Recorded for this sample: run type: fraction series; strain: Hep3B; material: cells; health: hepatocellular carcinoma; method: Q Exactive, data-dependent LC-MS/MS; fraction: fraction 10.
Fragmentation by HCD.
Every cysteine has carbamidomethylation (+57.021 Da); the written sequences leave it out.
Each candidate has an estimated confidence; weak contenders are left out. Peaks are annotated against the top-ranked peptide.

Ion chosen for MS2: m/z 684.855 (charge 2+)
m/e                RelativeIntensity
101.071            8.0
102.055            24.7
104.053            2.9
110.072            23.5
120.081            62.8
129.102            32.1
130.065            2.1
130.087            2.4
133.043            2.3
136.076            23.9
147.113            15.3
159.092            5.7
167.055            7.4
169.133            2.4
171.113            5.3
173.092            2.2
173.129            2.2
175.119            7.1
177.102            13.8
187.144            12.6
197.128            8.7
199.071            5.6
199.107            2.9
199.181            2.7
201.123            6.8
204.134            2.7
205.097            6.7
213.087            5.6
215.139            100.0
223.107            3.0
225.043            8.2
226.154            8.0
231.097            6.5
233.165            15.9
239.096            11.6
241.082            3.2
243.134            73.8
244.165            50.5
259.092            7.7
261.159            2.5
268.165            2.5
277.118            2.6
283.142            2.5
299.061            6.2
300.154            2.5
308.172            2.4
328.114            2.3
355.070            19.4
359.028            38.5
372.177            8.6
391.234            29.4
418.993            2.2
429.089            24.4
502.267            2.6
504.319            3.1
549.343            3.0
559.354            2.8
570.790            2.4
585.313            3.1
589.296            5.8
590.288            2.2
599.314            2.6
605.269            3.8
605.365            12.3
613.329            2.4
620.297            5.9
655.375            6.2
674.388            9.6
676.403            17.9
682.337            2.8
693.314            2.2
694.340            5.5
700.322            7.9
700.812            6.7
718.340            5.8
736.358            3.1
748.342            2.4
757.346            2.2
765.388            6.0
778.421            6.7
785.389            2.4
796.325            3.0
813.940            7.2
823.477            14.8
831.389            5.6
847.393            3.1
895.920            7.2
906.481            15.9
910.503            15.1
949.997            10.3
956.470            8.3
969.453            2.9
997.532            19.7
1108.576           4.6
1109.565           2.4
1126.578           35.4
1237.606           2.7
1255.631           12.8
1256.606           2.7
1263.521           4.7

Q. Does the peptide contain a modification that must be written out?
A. Modifications to report: none.

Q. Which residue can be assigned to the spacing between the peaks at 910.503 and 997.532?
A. The residue matching the gap of 87.029 is serine (S), residue mass 87.032.

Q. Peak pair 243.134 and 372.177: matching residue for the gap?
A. The difference is 129.043, which corresponds to glutamate (E), residue mass 129.043.

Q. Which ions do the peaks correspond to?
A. 147.113 = y1 +K, 244.165 = y2 +P, 391.234 = y3 +F, 504.319 = y4 +L, 605.365 = y5 +T, 676.403 = y6 +A, 823.477 = y7 +F, 910.503 = y8 +S, 997.532 = y9 +S, 1126.578 = y10 +E, 1255.631 = y11 +E, 243.134 = b2 +LE, 372.177 = b3 +E, 693.314 = b6 +SSF, 129.102 = y1-H2O, 130.087 = y1-NH3, 226.154 = y2-H2O, 1108.576 = y10-H2O, 1237.606 = y11-H2O, 847.393 = b8-H2O, 215.139 = a2, 173.092 = internal-AT, 231.097 = internal-EE-CO, 233.165 = internal-LF-CO, 241.082 = internal-EE-H2O, 259.092 = internal-EE, 261.159 = internal-LF, 102.055 = immonium E, 120.081 = immonium F

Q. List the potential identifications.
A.
1. LEESSFATLFPK | 99%

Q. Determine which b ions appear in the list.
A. b2, b3 and b6.